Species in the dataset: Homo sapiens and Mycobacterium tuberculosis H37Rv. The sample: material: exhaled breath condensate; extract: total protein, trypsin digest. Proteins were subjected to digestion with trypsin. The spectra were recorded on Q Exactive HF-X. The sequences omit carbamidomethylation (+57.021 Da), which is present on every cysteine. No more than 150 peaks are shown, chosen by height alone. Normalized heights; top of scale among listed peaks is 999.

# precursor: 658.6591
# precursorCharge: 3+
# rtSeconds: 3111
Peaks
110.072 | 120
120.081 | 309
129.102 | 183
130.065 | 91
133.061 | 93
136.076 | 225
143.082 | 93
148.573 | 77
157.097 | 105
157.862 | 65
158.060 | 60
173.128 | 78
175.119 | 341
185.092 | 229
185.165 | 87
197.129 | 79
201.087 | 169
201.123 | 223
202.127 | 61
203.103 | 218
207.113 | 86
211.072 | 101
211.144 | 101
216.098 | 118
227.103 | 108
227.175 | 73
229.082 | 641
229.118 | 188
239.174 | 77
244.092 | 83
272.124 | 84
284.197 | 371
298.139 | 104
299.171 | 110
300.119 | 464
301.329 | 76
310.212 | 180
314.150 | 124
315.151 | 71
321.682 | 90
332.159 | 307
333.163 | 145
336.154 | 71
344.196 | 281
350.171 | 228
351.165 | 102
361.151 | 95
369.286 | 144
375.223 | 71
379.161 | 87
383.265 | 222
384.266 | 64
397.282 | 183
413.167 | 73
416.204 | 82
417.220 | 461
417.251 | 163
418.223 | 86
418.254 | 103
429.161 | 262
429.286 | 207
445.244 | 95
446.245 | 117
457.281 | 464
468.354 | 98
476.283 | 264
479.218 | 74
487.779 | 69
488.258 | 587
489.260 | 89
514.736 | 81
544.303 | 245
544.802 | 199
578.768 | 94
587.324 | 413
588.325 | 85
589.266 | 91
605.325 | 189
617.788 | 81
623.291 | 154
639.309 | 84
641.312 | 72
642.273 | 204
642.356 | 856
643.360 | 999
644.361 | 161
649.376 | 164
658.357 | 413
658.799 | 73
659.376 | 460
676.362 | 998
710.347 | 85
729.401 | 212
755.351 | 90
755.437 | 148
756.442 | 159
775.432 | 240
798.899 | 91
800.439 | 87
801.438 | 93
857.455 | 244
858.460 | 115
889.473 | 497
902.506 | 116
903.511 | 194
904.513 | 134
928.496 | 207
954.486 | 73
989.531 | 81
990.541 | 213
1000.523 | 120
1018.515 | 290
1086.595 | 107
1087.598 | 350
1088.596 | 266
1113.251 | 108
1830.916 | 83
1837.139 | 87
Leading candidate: GGTYLDPEAAAAGAAAVAGQGR
Estimated confidence: 0.90
Mods: none
Chemical formula: C83H132N26O30
Calculated monoisotopic mass: 1972.9603 Da
Mass error: -2.4 ppm
Matched intensity: 17%
Bonds covered: 10 of 21
Ion assignments:
488.258	y5
417.220	y4
587.324	y6
175.119	y1
857.455	y10
136.076	immonium Y
729.401	y8
928.496	y11
216.098	b3
858.460	y10 iso1
351.165	a4
361.151	b4-H2O
589.266	b6-H2O
489.260	y5 iso1
379.161	b4
800.439	y9
418.223	y4 iso1
588.325	y6 iso1
Further peaks fit a co-eluting peptide: VEPSFLPGVVDR, charge 2, m/z 657.86; its peaks: b2 229.118, y6 642.356, y7 755.437, y8 902.506, y10 1086.595